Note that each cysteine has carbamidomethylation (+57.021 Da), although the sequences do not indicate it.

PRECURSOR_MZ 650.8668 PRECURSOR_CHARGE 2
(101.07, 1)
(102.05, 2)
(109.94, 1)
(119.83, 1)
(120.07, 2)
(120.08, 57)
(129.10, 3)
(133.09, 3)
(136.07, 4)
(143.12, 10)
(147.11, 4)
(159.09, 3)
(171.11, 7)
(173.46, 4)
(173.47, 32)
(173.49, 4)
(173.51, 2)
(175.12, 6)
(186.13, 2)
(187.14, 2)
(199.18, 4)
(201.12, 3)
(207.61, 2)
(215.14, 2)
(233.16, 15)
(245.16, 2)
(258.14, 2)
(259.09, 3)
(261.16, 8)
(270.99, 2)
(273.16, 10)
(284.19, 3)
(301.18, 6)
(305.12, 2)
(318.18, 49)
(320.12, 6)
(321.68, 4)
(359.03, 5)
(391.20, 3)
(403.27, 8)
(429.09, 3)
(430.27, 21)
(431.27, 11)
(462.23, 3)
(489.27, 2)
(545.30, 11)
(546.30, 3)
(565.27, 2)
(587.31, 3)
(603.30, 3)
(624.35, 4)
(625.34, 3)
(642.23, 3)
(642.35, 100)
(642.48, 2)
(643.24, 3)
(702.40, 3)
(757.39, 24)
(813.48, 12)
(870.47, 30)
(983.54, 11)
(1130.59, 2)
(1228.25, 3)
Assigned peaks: 175.12 y1, 430.27 y4, 545.30 y5, 642.35 y6, 321.68 y6 2+, 870.47 y8, 983.54 y9, 171.11 b2, 318.18 b3, 431.27 b4, 143.12 a2, 403.27 a4, 233.16 int(LF-CO), 261.16 int(LF), 489.27 int(FIID), 120.08 Imm-F
ID: GLFIIDPN(deam)GVVR (99%)
Modified residues: deamidation on N8
Chemical formula: C60H97N15O17
Mass error: +0.3 ppm
Backbone bonds with an ion: 7 of 11
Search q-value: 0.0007
Stretches of unproven order: G1-L2, I5-D6, G9-V11

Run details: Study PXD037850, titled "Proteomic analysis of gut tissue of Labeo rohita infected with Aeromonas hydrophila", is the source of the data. In terms of species, the sample is from Labeo rohita. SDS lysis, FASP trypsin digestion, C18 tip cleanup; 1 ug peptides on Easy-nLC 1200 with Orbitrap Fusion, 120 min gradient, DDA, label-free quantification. Conditions of this sample: material: intestine tissue; treatment: vehicle (PBS injection); time: 48 hours post infection. Digestion protease: trypsin. Data were collected with HCD fragmentation on Orbitrap Fusion.